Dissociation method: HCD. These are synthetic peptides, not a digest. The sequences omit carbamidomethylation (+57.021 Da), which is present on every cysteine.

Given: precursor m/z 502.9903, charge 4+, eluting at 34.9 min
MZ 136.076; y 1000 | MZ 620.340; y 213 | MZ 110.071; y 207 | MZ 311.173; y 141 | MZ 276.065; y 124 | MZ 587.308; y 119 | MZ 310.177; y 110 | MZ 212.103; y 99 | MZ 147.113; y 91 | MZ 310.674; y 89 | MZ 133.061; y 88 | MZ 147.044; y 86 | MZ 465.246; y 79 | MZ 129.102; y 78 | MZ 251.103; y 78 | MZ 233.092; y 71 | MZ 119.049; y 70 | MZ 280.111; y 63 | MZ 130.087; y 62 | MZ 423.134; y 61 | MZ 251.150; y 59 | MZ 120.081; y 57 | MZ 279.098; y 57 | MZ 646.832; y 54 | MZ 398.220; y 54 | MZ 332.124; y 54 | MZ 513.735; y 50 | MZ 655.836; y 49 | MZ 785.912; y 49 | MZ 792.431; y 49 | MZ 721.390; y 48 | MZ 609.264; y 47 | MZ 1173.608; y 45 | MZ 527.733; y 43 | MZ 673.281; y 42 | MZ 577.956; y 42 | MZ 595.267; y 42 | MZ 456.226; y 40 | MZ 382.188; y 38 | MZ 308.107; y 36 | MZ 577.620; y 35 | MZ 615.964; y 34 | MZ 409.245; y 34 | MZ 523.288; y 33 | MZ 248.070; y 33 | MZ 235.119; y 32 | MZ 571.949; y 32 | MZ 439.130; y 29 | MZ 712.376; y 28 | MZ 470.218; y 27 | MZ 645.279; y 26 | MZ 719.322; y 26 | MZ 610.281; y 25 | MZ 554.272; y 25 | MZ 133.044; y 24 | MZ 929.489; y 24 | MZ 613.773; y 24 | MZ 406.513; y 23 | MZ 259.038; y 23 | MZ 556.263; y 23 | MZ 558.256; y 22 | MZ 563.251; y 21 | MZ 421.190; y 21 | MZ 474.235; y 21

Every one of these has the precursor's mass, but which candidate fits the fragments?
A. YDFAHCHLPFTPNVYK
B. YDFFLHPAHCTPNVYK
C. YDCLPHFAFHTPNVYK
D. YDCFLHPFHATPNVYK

Best fit: D
Series b and y, matched ions: 10 for A, 10 for B, 12 for C and 21 for D.

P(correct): 0.99
Explained peaks: 147.11 (y1) | 310.18 (y2) | 409.25 (y3) | 523.29 (y4) | 620.34 (y5) | 310.67 (y5 2+) | 721.39 (y6) | 792.43 (y7) | 929.49 (y8) | 465.25 (y8 2+) | 1173.61 (y10) | 587.31 (y10 2+) | 655.84 (y11 2+) | 712.38 (y12 2+) | 785.91 (y13 2+) | 577.62 (y14 3+) | 615.96 (y15 3+) | 279.10 (b2) | 439.13 (b3) | 609.26 (b9 2+) | 406.51 (b9 3+) | 129.10 (y1-H2O) | 130.09 (y1-NH3) | 646.83 (y11-H2O 2+) | 251.10 (a2) | 212.10 (int(PN)) | 235.12 (int(HP)) | 248.07 (int(DC-CO)) | 251.15 (int(LH)) | 276.07 (int(DC)) | 280.11 (int(CF-CO)) | 308.11 (int(CF)) | 311.17 (int(PNV)) | 382.19 (int(HPF)) | 398.22 (int(FLH)) | 421.19 (int(CFL)) | 423.13 (int(DCF)) | 474.24 (int(PNVY)) | 554.27 (int(PFHAT)) | 110.07 (immonium H) | 120.08 (immonium F) | 133.04 (immonium C(cam)) | 136.08 (immonium Y) | 577.96 (y14 3+ iso1)